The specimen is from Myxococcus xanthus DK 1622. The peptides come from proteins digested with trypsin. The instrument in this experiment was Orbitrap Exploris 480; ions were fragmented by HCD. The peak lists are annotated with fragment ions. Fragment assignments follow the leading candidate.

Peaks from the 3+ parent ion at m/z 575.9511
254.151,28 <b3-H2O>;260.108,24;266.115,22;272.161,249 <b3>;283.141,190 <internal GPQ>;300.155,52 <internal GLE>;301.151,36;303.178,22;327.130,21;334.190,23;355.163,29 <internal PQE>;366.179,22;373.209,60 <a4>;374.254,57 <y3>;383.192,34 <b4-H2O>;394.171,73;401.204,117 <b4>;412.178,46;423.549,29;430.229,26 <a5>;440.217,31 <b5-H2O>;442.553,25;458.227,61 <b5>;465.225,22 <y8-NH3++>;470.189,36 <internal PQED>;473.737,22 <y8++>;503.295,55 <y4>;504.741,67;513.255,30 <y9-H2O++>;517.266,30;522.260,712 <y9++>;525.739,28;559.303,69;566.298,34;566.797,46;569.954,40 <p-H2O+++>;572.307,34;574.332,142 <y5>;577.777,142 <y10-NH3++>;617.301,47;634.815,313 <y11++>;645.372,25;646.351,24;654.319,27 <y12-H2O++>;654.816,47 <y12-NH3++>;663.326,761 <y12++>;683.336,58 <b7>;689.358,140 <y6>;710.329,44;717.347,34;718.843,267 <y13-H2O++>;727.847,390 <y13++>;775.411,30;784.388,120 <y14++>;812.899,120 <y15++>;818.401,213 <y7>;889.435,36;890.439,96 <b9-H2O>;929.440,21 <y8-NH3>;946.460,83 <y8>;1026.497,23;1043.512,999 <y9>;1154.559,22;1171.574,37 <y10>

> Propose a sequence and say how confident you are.
TGLEGPQPQEDAEAKR
Probability correct: 99%
Other contenders: none

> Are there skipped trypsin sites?
1 (after K15).

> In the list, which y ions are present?
y3, y4, y5, y6, y7, y8, y9, y10, y11, y12, y13, y14 and y15.

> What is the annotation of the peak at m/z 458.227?
Assignment for m/z 458.227: b5, i.e. the first 5 residues (TGLEG), charge 1+.

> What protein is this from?
Glutamine synthetase (glnA, Q1DDV0), residues 390 to 405.